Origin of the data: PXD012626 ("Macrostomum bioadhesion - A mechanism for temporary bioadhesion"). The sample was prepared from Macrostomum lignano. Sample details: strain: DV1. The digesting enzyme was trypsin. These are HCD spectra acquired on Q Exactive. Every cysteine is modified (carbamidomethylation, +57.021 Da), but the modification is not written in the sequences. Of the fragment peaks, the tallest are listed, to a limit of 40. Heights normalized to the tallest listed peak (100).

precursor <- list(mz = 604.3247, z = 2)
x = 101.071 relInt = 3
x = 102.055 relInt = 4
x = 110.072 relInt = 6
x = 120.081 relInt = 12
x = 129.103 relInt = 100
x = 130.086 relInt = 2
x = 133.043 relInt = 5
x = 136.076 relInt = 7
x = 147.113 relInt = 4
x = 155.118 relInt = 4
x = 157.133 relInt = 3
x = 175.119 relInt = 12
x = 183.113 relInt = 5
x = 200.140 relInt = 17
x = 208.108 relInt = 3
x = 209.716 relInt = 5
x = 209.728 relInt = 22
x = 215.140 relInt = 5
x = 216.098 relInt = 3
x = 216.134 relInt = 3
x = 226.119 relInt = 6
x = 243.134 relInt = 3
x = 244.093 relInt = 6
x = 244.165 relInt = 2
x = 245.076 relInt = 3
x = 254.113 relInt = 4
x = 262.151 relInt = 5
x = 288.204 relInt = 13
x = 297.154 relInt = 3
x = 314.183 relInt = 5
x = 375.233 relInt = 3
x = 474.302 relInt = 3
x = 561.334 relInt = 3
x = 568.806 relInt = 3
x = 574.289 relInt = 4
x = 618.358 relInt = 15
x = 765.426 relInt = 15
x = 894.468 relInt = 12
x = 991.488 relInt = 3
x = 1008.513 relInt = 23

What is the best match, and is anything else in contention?
1. AKNEFGSVISR 99%

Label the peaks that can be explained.
175.119 is y1, 262.151 is y2, 375.233 is y3, 474.302 is y4, 561.334 is y5, 618.358 is y6, 765.426 is y7, 894.468 is y8, 1008.513 is y9, 568.806 is y10^2+, 200.140 is b2, 314.183 is b3, 991.488 is y9-NH3, 183.113 is b2-NH3, 297.154 is b3-NH3, 102.055 is imm E, 120.081 is imm F

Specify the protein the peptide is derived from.
Ig-like domain-containing protein (A0A1I8I158), residues 307 to 317; the same sequence is also encoded elsewhere (other genes: 2).

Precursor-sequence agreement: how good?
With a calculated m/z of 604.3251, the error comes to -0.7 ppm.

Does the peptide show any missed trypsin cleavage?
1 missed, following K2.

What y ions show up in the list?
y1, y2, y3, y4, y5, y6, y7, y8, y9 and y10.